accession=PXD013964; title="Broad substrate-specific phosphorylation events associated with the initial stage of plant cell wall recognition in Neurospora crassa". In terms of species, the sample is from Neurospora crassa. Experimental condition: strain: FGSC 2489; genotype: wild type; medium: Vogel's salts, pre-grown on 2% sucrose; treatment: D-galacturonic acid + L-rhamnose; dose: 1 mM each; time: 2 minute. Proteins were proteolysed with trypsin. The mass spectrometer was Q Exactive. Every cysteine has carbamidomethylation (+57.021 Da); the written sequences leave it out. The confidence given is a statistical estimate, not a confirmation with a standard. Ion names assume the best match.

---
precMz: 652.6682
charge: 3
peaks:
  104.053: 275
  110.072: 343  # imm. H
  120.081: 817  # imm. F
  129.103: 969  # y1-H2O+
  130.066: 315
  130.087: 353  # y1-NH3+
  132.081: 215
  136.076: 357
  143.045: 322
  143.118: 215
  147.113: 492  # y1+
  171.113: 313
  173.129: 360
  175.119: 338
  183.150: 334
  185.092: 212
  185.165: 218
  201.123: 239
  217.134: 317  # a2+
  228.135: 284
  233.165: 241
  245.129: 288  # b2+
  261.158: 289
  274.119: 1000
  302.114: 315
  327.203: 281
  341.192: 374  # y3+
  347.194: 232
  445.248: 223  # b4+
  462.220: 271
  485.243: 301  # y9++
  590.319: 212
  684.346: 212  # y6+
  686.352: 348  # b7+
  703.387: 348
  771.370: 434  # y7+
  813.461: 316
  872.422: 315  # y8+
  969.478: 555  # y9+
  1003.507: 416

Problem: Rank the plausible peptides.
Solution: FPISPSGITSPTSSQQHGK (prob. 99%)